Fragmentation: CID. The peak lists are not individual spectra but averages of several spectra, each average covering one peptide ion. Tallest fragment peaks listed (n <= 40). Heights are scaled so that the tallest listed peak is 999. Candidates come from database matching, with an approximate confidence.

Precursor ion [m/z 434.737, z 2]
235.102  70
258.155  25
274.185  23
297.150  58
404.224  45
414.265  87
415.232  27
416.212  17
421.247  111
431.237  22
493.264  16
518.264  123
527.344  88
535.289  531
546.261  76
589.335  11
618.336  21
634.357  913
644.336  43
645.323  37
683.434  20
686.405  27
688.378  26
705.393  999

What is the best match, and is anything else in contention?
YAVNFVR
Match probability: 0.99

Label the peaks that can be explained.
274.185 = y(2), 421.247 = y(3), 535.289 = y(4), 634.357 = y(5), 705.393 = y(6), 235.102 = b(2), 404.224 = y(3)-17, 518.264 = y(4)-17

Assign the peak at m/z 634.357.
Identity of m/z 634.357: y(5) - the last 5 residues (VNFVR), charge 1+.

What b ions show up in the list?
b2.

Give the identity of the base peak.
The annotation at m/z 705.393 is y(6), which stands for the last 6 residues (AVNFVR), charge 1+.